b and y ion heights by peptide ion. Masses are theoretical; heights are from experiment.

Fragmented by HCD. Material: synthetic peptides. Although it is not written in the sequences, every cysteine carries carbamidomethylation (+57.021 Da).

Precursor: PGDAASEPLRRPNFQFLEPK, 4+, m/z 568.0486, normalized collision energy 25
(147.113 | 73) y(1)
(155.081 | 107) b(2)
(244.166 | 758) y(2)
(270.108 | 79) b(3)
(341.146 | 43) b(4)
(412.183 | 36) b(5)
(546.278 | 55) b(15)^3+
(547.979 | 209) y(13)^3+
(560.295 | 28) y(9)^2+
(595.301 | 73) b(16)^3+
(620.004 | 46) y(15)^3+
(632.995 | 119) b(17)^3+
(643.683 | 158) y(16)^3+
(667.362 | 262) y(17)^3+
(676.010 | 1000) b(18)^3+
(705.704 | 305) y(18)^3+
(724.711 | 893) y(19)^3+
(892.447 | 55) b(16)^2+
(948.989 | 58) b(17)^2+

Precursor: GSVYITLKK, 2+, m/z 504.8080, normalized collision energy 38
(145.061 | 183) b(2)
(147.113 | 220) y(1)
(244.129 | 176) b(3)
(275.208 | 688) y(2)
(383.247 | 76) y(6)^2+
(388.292 | 308) y(3)
(407.193 | 45) b(4)
(432.781 | 32) y(7)^2+
(489.340 | 769) y(4)
(602.424 | 703) y(5)
(765.487 | 1000) y(6)
(864.555 | 132) y(7)

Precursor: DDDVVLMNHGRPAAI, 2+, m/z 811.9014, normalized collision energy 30
(231.061 | 136) b(2)
(346.088 | 1000) b(3)
(371.229 | 210) y(4)
(418.230 | 50) y(8)^2+
(445.157 | 712) b(4)
(483.751 | 69) y(9)^2+
(527.330 | 63) y(5)
(540.293 | 257) y(10)^2+
(544.225 | 457) b(5)
(584.352 | 326) y(6)
(589.827 | 329) y(11)^2+
(626.791 | 86) b(11)^2+
(639.361 | 129) y(12)^2+
(657.309 | 155) b(6)
(696.874 | 219) y(13)^2+
(710.836 | 95) b(13)^2+
(721.410 | 292) y(7)
(746.354 | 190) b(14)^2+
(754.388 | 89) y(14)^2+
(788.349 | 86) b(7)
(835.453 | 585) y(8)
(966.494 | 709) y(9)
(1039.451 | 70) b(9)
(1079.578 | 715) y(10)
(1178.646 | 442) y(11)
(1252.574 | 83) b(11)

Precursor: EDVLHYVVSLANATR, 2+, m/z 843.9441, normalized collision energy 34
(175.119 | 288) y(1)
(245.077 | 206) b(2)
(344.145 | 277) b(3)
(532.284 | 159) y(5)
(594.288 | 302) b(5)
(615.833 | 373) y(11)^2+
(645.368 | 78) y(6)
(732.400 | 320) y(7)
(757.352 | 141) b(6)
(831.468 | 436) y(8)
(856.420 | 94) b(7)
(930.537 | 686) y(9)
(1093.600 | 1000) y(10)
(1230.659 | 354) y(11)
(1343.743 | 62) y(12)

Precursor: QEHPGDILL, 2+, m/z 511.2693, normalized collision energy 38
(132.102 | 1000) y(1)
(245.186 | 317) y(2)
(332.638 | 92) b(6)^2+
(395.167 | 618) b(3)
(664.269 | 694) b(6)
(777.353 | 485) b(7)
(890.437 | 65) b(8)

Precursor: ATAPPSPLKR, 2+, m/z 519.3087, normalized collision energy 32
(173.092 | 43) b(2)
(175.119 | 61) y(1)
(244.129 | 5) b(3)
(300.695 | 16) y(5)^2+
(341.182 | 8) b(4)
(349.221 | 109) y(6)^2+
(397.748 | 1000) y(7)^2+
(433.266 | 92) y(8)^2+
(483.790 | 8) y(9)^2+
(513.351 | 51) y(4)
(600.383 | 52) y(5)
(697.436 | 462) y(6)
(794.488 | 359) y(7)
(865.525 | 75) y(8)

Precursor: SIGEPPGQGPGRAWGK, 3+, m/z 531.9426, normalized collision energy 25
(147.113 | 29) y(1)
(201.123 | 165) b(2)
(258.145 | 47) b(3)
(387.187 | 87) b(4)
(484.240 | 24) b(5)
(555.794 | 42) y(11)^2+
(604.320 | 1000) y(12)^2+
(668.841 | 26) y(13)^2+
(697.352 | 628) y(14)^2+

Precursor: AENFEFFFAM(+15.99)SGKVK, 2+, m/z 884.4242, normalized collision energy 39
(147.113 | 271) y(1)
(201.087 | 1000) b(2)
(246.181 | 192) y(2)
(315.130 | 684) b(3)
(374.276 | 93) y(3)
(431.298 | 291) y(4)
(462.198 | 176) b(4)
(518.330 | 337) y(5)
(665.365 | 96) y(6)
(736.402 | 204) y(7)
(883.471 | 198) y(8)
(1030.539 | 106) y(9)
(1177.607 | 102) y(10)
(1306.650 | 75) y(11)